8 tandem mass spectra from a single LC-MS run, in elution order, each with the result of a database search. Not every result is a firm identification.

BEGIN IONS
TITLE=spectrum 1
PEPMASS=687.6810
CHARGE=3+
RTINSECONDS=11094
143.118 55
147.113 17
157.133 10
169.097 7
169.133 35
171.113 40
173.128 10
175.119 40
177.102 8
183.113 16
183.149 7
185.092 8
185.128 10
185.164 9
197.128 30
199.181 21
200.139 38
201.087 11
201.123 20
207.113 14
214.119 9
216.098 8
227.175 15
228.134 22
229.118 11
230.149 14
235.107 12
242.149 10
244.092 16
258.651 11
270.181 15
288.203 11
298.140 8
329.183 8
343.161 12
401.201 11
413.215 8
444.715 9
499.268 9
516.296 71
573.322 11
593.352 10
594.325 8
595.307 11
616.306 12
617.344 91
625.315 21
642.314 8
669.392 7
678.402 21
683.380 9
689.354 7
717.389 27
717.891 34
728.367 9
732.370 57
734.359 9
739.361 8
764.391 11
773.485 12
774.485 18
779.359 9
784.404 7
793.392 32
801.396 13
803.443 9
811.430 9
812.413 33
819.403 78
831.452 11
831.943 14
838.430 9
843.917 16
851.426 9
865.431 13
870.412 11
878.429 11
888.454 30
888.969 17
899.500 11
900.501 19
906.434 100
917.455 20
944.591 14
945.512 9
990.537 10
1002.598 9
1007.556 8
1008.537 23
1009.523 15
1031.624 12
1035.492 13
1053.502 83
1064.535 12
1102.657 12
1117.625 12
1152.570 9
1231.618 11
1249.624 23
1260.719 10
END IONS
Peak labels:
- y8, 906.434
- y5, 617.344
- y9, 1053.502
- y7, 819.403
- y4, 516.296
- y6, 732.370
- a2, 143.118
- y1, 175.119
- b2, 171.113
- internal-NL-CO, 200.139
- internal-PV-CO, 169.133
- b8, 812.413
- internal-PV, 197.128
- b10, 1008.537
- y11, 1249.624
- internal-NL, 228.134
- y11++, 625.315
- b3, 270.181
- internal-FS-CO, 207.113
- y9-H2O, 1035.492
- y7-H2O, 801.396
- internal-N[+0.9840]NL, 343.161
- internal-FS, 235.107
- y11-H2O++, 616.306
- y2, 288.203
- internal-AE, 201.087
- y7-H2O++, 401.201
- y4++, 258.651
- y11-H2O, 1231.618
- b6-NH3, 595.307
- internal-LA-CO, 157.133
- internal-LA, 185.128
- y4-NH3, 499.268
- y10, 1152.570
- y8-H2O++, 444.715
- internal-AEP, 298.140
- b6-H2O, 594.325
Putative peptide: GIVN[+0.9840]NLAEPVFSSDTPMIR [0.60] / GIVNN[+0.9840]LAEPVFSSDTPMIR [0.35]

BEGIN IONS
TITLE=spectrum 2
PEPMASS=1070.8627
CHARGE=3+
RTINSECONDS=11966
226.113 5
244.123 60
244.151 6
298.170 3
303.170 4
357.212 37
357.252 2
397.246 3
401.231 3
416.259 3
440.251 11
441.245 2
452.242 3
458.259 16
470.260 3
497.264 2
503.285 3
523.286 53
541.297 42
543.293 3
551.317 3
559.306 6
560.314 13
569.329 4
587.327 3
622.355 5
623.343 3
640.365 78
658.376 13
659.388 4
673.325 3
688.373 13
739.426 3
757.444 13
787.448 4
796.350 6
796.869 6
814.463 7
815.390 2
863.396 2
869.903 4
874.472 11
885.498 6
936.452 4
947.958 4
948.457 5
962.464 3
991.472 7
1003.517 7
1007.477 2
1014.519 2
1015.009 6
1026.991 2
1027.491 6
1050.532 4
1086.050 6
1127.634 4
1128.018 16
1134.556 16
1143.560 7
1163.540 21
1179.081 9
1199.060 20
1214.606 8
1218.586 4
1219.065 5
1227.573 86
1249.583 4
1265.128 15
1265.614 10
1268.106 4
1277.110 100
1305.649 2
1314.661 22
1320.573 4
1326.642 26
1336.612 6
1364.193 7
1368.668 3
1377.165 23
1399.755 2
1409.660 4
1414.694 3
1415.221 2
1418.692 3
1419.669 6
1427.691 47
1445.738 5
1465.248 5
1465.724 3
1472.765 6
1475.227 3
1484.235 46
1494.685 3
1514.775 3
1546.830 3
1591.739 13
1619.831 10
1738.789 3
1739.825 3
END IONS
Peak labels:
- y25++, 1277.110
- y24++, 1227.573
- b6-H2O, 640.365
- y28++, 1427.691
- y29++, 1484.235
- b5-H2O, 541.297
- b3, 357.212
- y26++, 1326.642
- y27++, 1377.165
- y22++, 1163.540
- y23++, 1199.060
- b4, 458.259
- y21++, 1128.018
- y10, 1134.556
- y6, 688.373
- y5, 560.314
- b7, 757.444
- b6, 658.376
- y15, 1591.739
- y8, 874.472
- b4-H2O, 440.251
- b16, 1619.831
- b8, 814.463
- y9, 1003.517
- y18++, 991.472
- y12, 1336.612
- b9, 885.498
- b15, 1472.765
- b5, 559.306
- y19++ M+1, 1027.491
- y24-NH3++, 1219.065
- y17++ M+1, 948.457
- y25-H2O++, 1268.106
- y16++, 869.903
- y11, 1249.583
- y17++, 947.958
- y7, 787.448
- y16, 1738.789
- y28-H2O++, 1418.692
- y3, 416.259
- internal-RFP, 401.231
- y4, 503.285
- y5-NH3, 543.293
- y14, 1494.685
- y29-H2O++, 1475.227
- b7-H2O, 739.426
- y19++, 1026.991
Putative peptide: [+57.0215]-SVITTVVGAADSASRFPSASDMESVQGSIQR [0.75] / other [0.25]

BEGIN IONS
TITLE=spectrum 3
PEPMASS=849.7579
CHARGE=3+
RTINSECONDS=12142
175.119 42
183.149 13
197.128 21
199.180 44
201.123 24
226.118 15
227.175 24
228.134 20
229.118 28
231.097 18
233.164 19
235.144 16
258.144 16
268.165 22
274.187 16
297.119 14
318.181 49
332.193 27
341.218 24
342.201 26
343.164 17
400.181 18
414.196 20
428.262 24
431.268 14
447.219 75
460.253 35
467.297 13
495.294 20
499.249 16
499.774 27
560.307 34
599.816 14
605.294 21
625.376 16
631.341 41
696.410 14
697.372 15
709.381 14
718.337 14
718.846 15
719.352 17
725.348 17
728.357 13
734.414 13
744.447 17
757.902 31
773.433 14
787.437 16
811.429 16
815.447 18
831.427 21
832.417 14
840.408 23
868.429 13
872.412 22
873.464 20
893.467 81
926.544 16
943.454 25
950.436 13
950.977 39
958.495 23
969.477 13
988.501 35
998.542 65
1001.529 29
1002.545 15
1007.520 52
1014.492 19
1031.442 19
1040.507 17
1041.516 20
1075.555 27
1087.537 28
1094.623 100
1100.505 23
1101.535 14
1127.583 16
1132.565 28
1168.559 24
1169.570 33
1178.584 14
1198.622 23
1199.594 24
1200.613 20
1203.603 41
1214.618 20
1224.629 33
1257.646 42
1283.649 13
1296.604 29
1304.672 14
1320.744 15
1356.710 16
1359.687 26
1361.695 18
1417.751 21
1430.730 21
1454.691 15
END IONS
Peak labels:
- y8, 998.542
- y1, 175.119
- y17++, 988.501
- b12-NH3 M+1, 1169.570
- y8++, 499.774
- b12-NH3, 1168.559
- y10, 1214.618
- y11, 1361.695
- b4, 343.164
- y9, 1127.583
- y2, 274.187
- y6, 773.433
Putative peptide: GGDLEVSTGQLQFSEPQEWALVR via the M+1 peak [0.90]
Stretches of unproven order: G1-L4, E5-V6, S7-Q12, P16-Q17, E18-L21

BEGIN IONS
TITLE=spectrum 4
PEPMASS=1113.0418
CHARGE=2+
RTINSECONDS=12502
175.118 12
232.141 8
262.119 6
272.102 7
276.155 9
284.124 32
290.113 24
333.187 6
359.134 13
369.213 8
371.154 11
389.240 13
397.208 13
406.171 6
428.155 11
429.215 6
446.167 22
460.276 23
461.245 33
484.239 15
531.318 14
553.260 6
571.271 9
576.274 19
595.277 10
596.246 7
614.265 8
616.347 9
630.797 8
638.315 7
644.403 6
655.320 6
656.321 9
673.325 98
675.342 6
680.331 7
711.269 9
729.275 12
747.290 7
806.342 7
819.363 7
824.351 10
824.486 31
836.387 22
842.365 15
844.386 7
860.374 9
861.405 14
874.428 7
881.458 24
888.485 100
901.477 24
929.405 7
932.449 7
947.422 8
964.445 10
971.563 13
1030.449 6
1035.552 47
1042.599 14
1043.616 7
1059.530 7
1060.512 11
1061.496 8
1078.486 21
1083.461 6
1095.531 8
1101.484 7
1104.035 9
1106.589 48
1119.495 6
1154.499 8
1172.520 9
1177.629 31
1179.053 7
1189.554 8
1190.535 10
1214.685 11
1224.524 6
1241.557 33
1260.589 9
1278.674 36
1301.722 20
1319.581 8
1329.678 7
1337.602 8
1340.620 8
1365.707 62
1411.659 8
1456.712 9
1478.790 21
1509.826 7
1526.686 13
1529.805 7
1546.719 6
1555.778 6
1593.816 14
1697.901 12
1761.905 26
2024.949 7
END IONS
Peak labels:
- y8, 888.485
- y13, 1365.707
- y10, 1106.589
- y9, 1035.552
- y12, 1278.674
- internal-PAD, 284.124
- y11, 1177.629
- y8-CH4SO, 824.486
- y17, 1761.905
- y17++, 881.458
- b2, 290.113
- y4, 460.276
- b4-H2O, 446.167
- y14, 1478.790
- b8-H2O, 842.365
- internal-PADLS, 484.239
- y10-CH4SO, 1042.599
- y5, 531.318
- y15, 1593.816
- y3, 389.240
- internal-PADL, 397.208
- b3-H2O, 359.134
- y17-CH4SO, 1697.901
- y20-H2O++, 1060.512
- internal-SPAD, 371.154
- y12-CH4SO, 1214.685
- b12, 1190.535
- b8, 860.374
- b12-H2O, 1172.520
- p-H2O++, 1104.035
- y2, 276.155
- b13-H2O, 1319.581
- b13, 1337.602
- b2-H2O, 272.102
- b11-H2O, 1101.484
- b7, 747.290
- b9-H2O, 929.405
- a2, 262.119
- b10-H2O, 1030.449
- b11, 1119.495
- internal-PM[+15.9949]LA, 429.215
- y6, 644.403
Putative peptide: SW[+15.9949]SSPADLSTAAFPM[+15.9949]LAALEK [0.70] / other [0.30]

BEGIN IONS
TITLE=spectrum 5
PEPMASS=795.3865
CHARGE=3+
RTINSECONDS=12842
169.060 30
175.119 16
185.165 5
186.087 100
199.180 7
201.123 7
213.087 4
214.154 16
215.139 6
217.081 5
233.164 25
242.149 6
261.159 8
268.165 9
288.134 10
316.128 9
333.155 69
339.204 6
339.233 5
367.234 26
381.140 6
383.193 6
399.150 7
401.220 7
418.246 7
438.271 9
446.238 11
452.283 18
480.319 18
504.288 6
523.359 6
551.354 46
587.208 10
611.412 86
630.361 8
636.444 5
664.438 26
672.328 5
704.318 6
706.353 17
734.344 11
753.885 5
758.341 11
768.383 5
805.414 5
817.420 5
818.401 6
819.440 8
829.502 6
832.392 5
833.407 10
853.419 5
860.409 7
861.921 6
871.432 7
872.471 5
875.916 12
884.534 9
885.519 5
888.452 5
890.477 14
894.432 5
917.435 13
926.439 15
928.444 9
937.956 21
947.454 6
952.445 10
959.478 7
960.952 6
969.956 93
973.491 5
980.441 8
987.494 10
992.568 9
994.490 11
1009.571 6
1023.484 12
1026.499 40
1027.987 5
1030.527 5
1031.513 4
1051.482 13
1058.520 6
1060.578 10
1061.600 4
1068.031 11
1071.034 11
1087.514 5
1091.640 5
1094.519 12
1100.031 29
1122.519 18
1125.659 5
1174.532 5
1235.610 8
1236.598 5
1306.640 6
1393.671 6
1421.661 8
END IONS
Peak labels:
- b2, 186.087
- y18++, 969.956
- b3, 333.155
- y19++, 1026.499
- b2-NH3, 169.060
- y20++, 1100.031
- internal-FI-CO, 233.164
- y18-CH4SO++, 937.956
- y10, 1122.519
- y1, 175.119
- y17++, 926.439
- y9, 1051.482
- y17-H2O++, 917.435
- y16++, 875.916
- b4, 446.238
- y6, 734.344
- y20-CH4SO++, 1068.031
- y7, 833.407
- b3-NH3, 316.128
- y13, 1421.661
- y8, 980.441
- y11, 1235.610
- internal-FI, 261.159
- a4, 418.246
- internal-IS, 201.123
- y10-CH4SO, 1058.520
- y12, 1306.640
- y18-H2O++, 960.952
- b7-NH3, 704.318
- y4, 504.288
- y15++, 832.392
- internal-SE, 217.081
Putative peptide: GQFISTSEIDALAAM[+15.9949]VS[+27.9949]DSNKR [0.65] / GQFISTS[+27.9949]EIDALAAM[+15.9949]VSDSNKR [0.10] / other [0.25]

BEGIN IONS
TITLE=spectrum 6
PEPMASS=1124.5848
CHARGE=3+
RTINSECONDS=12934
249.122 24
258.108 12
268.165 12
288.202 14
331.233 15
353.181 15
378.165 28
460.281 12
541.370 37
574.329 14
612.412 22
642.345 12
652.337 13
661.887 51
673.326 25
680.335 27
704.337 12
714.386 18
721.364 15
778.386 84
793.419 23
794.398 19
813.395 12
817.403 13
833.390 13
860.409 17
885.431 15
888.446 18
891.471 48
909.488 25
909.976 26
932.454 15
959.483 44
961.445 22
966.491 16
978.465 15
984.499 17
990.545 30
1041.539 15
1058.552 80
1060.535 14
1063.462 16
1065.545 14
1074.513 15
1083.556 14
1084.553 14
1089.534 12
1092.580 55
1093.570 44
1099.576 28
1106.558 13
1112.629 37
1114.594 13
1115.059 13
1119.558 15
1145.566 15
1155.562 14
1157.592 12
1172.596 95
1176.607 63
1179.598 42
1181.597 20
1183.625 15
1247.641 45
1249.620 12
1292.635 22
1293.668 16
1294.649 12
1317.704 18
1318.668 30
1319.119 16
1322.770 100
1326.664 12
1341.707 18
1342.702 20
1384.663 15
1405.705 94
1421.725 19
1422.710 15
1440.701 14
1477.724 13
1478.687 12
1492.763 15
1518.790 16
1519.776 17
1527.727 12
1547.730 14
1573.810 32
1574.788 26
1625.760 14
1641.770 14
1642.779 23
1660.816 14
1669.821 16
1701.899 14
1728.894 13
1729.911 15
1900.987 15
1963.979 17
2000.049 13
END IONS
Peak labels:
- b11, 1172.596
- y14, 1405.705
- y7, 778.386
- b10, 1058.552
- y11, 1176.607
- y8, 891.471
- y12, 1247.641
- b9, 959.483
- y13, 1318.668
- y9, 990.545
- y23++, 1099.576
- b17 M+1, 1642.779
- y14-CH4SO M+1, 1342.702
- y7-CH4SO, 714.386
- y14-CH4SO, 1341.707
- b8, 888.446
- y15, 1518.790
- b14-H2O, 1422.710
- y6, 721.364
- b10-NH3, 1041.539
- y5, 574.329
- b14, 1440.701
- b17, 1641.770
- b11-NH3, 1155.562
- y2, 288.202
- b7, 817.403
- y6-NH3, 704.337
- internal-GPL, 268.165
- b15, 1527.727
- y4, 460.281
- b13, 1326.664
- internal-DAA, 258.108
Putative peptide: VPYIQTDAAVNPGNSGGPLISAAGEVIGM[+15.9949]NTAIR via the M+2 peak [0.90]
Stretches of unproven order: V1-D7, P12-G13, P18-L19, G24-E25, T31-A32, I33-R34

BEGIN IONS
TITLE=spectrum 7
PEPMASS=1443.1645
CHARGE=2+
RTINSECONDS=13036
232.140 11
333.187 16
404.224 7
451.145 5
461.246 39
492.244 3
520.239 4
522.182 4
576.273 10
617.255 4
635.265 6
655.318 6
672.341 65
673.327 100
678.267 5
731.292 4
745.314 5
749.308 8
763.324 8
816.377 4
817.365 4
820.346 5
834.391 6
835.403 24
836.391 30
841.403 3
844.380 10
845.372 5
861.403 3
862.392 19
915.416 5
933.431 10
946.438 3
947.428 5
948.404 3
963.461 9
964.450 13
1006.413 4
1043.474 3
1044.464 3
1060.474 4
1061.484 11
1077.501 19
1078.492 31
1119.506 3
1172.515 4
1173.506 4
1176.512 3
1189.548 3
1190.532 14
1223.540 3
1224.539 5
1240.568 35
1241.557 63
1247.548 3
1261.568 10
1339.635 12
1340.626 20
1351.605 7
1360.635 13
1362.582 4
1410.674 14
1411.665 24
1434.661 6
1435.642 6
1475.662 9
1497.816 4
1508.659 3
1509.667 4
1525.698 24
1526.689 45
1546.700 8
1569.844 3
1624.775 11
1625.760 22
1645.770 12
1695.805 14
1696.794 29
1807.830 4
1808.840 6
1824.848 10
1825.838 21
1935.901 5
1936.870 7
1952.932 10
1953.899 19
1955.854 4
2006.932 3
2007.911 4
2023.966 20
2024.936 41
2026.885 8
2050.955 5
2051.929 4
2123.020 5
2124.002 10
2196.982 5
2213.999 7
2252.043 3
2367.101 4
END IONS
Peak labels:
- y7, 672.341
- y5, 461.246
- y11, 1240.568
- y16 M+1, 1696.794
- y14, 1525.698
- y8, 835.403
- y17 M+1, 1825.838
- y10, 1077.501
- b8, 862.392
- y3, 333.187
- y16, 1695.805
- b11, 1190.532
- y13, 1410.674
- b13, 1360.635
- y12, 1339.635
- b16, 1645.770
- y15, 1624.775
- y2, 232.140
- b10, 1061.484
- b9, 933.431
- y17, 1824.848
- b12, 1261.568
- b8-H2O, 844.380
- b14, 1475.662
- y9, 963.461
- b15, 1546.700
- b7, 763.324
- y4, 404.224
- b20, 2213.999
- b17, 1808.840
- p-NH3++, 1434.661
- y7-NH3, 655.318
- b6, 635.265
- internal-GN[+0.9840]YD, 451.145
- b7-H2O, 745.314
- b9-H2O, 915.416
- b8-NH3, 845.372
- b20-NH3, 2196.982
- y11-NH3 M+1, 1224.539
- y20, 2123.020
- internal-N[+0.9840]YDQ, 522.182
- y17-NH3, 1807.830
- b5, 520.239
- b11-NH3, 1173.506
- b11-H2O, 1172.515
- y10-NH3, 1060.474
- b6-H2O, 617.255
- y19-NH3, 2006.932
- y9-NH3, 946.438
- y11-NH3, 1223.540
- b10-NH3, 1044.464
- a5, 492.244
- b10-H2O, 1043.474
Putative peptide: LAGN[+0.9840]YDQVAQEAVDAVYNQYPNGATGR [0.98]
Stretches of unproven order: L1-Y5, P21-N22, G26-R27

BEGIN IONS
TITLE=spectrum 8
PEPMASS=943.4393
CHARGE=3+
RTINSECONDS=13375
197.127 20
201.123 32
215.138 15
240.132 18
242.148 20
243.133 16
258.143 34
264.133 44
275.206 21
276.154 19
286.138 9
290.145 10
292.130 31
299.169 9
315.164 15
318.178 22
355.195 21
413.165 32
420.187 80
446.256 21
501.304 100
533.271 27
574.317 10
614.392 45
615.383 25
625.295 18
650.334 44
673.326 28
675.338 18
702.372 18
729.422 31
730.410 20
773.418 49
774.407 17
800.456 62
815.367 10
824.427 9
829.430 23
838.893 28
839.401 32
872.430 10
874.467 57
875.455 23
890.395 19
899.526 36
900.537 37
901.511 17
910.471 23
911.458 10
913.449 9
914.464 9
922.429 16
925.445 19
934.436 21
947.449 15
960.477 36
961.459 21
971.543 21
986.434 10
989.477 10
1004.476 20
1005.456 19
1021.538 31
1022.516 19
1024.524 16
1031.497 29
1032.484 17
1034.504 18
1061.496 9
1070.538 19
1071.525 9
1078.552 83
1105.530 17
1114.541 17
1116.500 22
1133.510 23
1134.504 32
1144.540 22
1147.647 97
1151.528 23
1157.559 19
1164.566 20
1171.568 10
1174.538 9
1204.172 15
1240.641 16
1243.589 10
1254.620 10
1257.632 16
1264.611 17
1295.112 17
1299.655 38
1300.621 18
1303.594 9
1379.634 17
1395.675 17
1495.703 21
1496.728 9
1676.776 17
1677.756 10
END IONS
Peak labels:
- y10, 1078.552
- y8, 874.467
- y7, 773.418
- y2-H2O, 258.143
- y15++ M+1, 839.401
- internal-PAED, 413.165
- b2, 201.123
- b10-NH3, 1134.504
- y9, 1021.538
- y15++, 838.893
- b10-H2O, 1133.510
- b10, 1151.528
- internal-FGL, 318.178
- y4, 446.256
- b9, 1004.476
- y2, 276.154
- y6, 702.372
- y15, 1676.776
- y18-NH3++, 1032.484
- y11, 1264.611
- y12, 1379.634
- b3, 315.164
- b9-H2O, 986.434
- y5, 574.317
- internal-QAV, 299.169
- internal-GLD, 286.138
- y21-H2O++, 1174.538
Putative peptide: SLNFGLDEQFPAEDWGFTAQQAVEK via the M+1 peak [0.85] / other [0.15]
Stretches of unproven order: S1-L2, F4-Q9, P11-E13, A22-V23, E24-K25

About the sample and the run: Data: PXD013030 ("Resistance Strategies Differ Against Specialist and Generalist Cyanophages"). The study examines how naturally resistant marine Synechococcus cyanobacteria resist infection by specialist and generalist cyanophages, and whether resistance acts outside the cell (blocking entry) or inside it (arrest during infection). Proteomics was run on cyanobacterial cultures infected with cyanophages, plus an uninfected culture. Recorded for this sample: organism: Synechococcus; treatment: cyanophage infection. The enzyme used for digestion was trypsin. The instrument in this experiment was Q Exactive; ions were fragmented by HCD.